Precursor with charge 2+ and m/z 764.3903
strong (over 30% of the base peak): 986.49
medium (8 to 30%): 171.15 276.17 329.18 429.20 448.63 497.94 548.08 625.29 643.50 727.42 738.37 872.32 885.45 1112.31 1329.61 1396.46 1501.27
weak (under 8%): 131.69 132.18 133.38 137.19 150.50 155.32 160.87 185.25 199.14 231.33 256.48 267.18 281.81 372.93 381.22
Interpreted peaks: y2 +TR = 276.17 | y5 +SFD = 625.29 | y6 +L = 738.37 | y7 +F = 885.45 | y8 +T = 986.49 | y11 +DDI = 1329.61 | b2 +VV = 199.14 | b4 +DD = 429.20 | a2 = 171.15
Match: VVDDITFLSFDTR (very strong, 99%)
Error: +2.9 ppm
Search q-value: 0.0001

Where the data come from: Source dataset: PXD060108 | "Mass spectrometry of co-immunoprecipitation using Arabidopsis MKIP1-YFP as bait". This sample is of Arabidopsis thaliana origin. Recorded for this sample: strain: Col-0; extract: anti-YFP co-immunoprecipitate. Proteins were subjected to digestion with trypsin. The experiment used Q Exactive as its mass spectrometer. Peaks come from MaxQuant's processed lists, in which most multiply charged fragments are given as 1+.